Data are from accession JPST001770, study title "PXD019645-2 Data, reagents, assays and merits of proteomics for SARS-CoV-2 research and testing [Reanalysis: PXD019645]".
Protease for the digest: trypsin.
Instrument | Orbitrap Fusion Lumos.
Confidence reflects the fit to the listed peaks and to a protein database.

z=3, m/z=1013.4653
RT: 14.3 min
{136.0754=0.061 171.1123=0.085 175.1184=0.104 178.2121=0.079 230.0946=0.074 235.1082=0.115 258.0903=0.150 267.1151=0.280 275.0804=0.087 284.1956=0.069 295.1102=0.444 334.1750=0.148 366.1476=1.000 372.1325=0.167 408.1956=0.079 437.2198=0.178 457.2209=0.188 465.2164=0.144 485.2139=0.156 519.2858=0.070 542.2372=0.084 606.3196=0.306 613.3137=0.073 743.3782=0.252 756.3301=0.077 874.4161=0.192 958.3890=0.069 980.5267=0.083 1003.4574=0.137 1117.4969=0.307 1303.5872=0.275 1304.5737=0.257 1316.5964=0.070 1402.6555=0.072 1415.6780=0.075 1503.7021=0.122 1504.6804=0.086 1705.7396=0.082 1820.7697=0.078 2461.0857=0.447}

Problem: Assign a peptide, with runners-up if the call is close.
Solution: MYAVLPC[Carbamidomethyl]GGIGVDSDTVWNEMHSSSAVR - 0.99

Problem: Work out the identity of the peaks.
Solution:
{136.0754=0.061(immonium Y) 171.1123=0.085(internal-AV) 175.1184=0.104(y1) 178.2121=0.079(?) 230.0946=0.074(internal-PC[Carbamidomethyl]-CO) 235.1082=0.115(internal-YA) 258.0903=0.150(internal-PC[Carbamidomethyl]) 267.1151=0.280(a2) 275.0804=0.087(internal-C[Carbamidomethyl]GG) 284.1956=0.069(internal-AVL) 295.1102=0.444(b2) 334.1750=0.148(internal-YAV) 366.1476=1.000(b3) 372.1325=0.167(internal-PC[Carbamidomethyl]GG) 408.1956=0.079(?) 437.2198=0.178(a4) 457.2209=0.188(?) 465.2164=0.144(b4) 485.2139=0.156(internal-PC[Carbamidomethyl]GGI) 519.2858=0.070(y5) 542.2372=0.084(internal-PC[Carbamidomethyl]GGIG) 606.3196=0.306(y6) 613.3137=0.073(?) 743.3782=0.252(y7) 756.3301=0.077(?) 874.4161=0.192(y8) 958.3890=0.069(?) 980.5267=0.083(?) 1003.4574=0.137(y9) 1117.4969=0.307(y10) 1303.5872=0.275(y11) 1304.5737=0.257(?) 1316.5964=0.070(?) 1402.6555=0.072(y12) 1415.6780=0.075(?) 1503.7021=0.122(y13) 1504.6804=0.086(?) 1705.7396=0.082(y15) 1820.7697=0.078(y16) 2461.0857=0.447(y23)}

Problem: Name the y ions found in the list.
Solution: y1, y5, y6, y7, y8, y9, y10, y11, y12, y13, y15, y16 and y23.